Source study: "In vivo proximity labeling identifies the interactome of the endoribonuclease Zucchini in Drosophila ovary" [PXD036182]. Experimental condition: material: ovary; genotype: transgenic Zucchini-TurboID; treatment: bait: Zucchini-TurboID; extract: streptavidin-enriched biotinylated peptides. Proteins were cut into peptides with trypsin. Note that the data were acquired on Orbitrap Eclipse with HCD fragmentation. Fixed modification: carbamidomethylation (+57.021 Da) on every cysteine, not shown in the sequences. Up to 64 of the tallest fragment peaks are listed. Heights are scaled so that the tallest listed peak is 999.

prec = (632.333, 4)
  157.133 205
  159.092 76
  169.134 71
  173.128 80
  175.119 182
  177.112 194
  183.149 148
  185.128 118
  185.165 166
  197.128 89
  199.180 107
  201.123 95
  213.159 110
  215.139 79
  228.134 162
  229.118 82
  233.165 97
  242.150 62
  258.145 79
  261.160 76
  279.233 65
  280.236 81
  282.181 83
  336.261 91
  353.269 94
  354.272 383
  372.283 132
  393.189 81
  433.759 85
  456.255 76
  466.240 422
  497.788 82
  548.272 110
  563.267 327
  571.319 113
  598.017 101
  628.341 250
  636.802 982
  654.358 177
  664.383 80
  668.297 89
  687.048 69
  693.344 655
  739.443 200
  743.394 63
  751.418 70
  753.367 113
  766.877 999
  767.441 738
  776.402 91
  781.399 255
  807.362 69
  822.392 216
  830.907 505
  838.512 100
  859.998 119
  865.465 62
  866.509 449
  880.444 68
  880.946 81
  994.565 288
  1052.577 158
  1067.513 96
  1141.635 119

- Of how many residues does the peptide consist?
  The peptide is 22 residues long.

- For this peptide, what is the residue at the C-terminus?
  R = arginine.

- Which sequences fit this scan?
  AIDRPTLVQFLFSVRDSDGSFR
ID confidence: 99%

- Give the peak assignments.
  157.13 (a2+), 175.12 (y1+), 185.13 (b2+), 185.17 (int. LV-CO), 197.13 (int. TL-H2O), 201.12 (int. ID-CO), 213.16 (int. LV), 215.14 (int. TL), 228.13 (int. VQ), 229.12 (int. ID), 233.17 (int. FL-CO), 261.16 (int. FL), 433.76 (b8++), 456.26 (b4+), 466.24 (y4+), 497.79 (b9++), 563.27 (y10++), 571.32 (b10++), 636.80 (y11++), 654.36 (b6+), 668.30 (y6+), 693.34 (y12++), 739.44 (a7+), 766.88 (y13++), 767.44 (b7+), 781.40 (y20+++), 822.39 (y14-NH3++), 830.91 (y14++), 838.51 (a8+), 866.51 (b8+), 880.44 (y15++), 880.95 (y15++ isotope), 994.57 (b9+), 1141.64 (b10+)

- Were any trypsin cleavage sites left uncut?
  n = 1; after R15.

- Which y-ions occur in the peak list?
  y1, y4, y6, y10, y11, y12, y13, y14, y15 and y20.

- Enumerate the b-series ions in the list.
  b2, b4, b6, b7, b8, b9 and b10.

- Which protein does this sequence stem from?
  Protein farnesyltransferase subunit beta (Fntb, Q9VEV7), residues 158 to 179.